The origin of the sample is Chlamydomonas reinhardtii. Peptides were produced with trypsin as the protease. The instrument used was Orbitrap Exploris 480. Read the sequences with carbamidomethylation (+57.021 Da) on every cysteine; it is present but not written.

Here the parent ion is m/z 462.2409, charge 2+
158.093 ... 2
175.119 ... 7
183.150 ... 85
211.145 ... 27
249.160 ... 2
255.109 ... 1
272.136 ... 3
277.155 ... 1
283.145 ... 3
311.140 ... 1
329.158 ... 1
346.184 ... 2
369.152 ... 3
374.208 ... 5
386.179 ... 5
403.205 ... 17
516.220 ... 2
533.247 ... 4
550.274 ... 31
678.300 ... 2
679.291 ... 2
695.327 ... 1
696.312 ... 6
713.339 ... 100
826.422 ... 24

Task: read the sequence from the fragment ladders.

Precursor m/z 462.2409, charge 2+, neutral mass 922.467 Da.

y series, read from the C-terminus, starting from water plus a proton (19.018):
y1 175.119: +156.101 = R
y3 346.184: +171.065 = maybe G + N; order not shown
y4 403.205: +57.021 = G
y5 550.274: +147.069 = F
y6 713.339: +163.065 = Y
y7 826.422: +113.083 = L/I
Difference between MH+ and the last y ion: 97.05 = P

With a proton (1.007) as the starting point, the b ladder from the N-terminus reads:
b2 211.145: +210.138 = maybe L/I + P; order not shown
b3 374.208: +163.063 = Y

Sequence with mass gaps: PLYFG<gap 171.065>R. L is written for L/I.

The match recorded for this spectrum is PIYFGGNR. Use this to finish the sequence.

GN weighs 171.064, for the gap of 171.065.
Calculated mass 922.466 Da; observed 922.467 Da.

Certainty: 0.99
Fragment matches: 175.119 is y1 +R; 346.184 is y3 +GN; 403.205 is y4 +G; 550.274 is y5 +F; 713.339 is y6 +Y; 826.422 is y7 +I; 211.145 is b2 +PI; 374.208 is b3 +Y; 158.093 is y1-NH3; 272.136 is y2-NH3; 329.158 is y3-NH3; 386.179 is y4-NH3; 533.247 is y5-NH3; 696.312 is y6-NH3; 183.150 is a2; 249.160 is int. IY-CO; 277.155 is int. IY; 283.145 is int. YF-CO; 311.140 is int. YF